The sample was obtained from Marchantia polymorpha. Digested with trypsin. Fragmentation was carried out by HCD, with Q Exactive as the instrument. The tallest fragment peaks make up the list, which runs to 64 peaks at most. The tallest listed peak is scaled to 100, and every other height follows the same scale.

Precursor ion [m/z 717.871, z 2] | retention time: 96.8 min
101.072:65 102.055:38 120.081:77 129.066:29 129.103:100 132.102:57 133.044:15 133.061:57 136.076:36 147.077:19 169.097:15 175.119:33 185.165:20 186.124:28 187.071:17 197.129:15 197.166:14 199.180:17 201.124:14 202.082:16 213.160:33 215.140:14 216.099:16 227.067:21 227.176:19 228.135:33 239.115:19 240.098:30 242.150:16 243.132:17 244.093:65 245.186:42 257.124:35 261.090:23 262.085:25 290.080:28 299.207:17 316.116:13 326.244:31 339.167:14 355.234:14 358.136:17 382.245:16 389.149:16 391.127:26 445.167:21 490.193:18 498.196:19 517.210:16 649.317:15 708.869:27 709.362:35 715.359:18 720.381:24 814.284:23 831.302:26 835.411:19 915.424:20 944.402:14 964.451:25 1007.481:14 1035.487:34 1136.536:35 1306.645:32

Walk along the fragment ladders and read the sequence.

The precursor has m/z 717.871 and charge 2+, which gives a neutral mass of 1433.727 Da.

y series from the C-terminal end, starting value H2O + H+ (19.018):
y1 175.119: +156.101 = R
y ion 720.381: +545.262 = a gap (residues unknown)
y ion 835.411: +115.030 = D
y ion 964.451: +129.040 = E
y ion 1035.487: +71.036 = A
y ion 1136.536: +101.049 = T
y ion 1306.645: +170.109 = perhaps A + V, or G + L/I (order unknown)
From the final y ion to the whole peptide (MH+): 128.09 = K

b-ion series, N-terminus onward, starting at 1.007 (a proton):
b2 186.124: +185.117 = perhaps G + K (order unknown)
b3 299.207: +113.083 = L/I
b ion 715.359: +416.152 = a gap (residues unknown)

From b 186.124, y 1306.645 and the neutral mass: 57.03 = G

Sequence with mass gaps: KGLTAED[gap 545.262]R. Read L as L or I.

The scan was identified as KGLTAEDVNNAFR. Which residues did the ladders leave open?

The gap of 545.262 is VNNAF, calculated 545.260.
Calculated mass 1433.726 Da; observed 1433.727 Da.

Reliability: almost certain, 99%
Peak assignments:
  120.081 immonium F
  102.055 immonium E
  1136.536 y10
  709.362 prec-NH3 2+
  1035.487 y9
  175.119 y1
  1306.645 y12
  186.124 b2
  708.869 prec-H2O 2+
  964.451 y8
  720.381 y6
  835.411 y7
  715.359 b7
  299.207 b3
  382.245 b4-H2O
  169.097 b2-NH3
  316.116 internal AED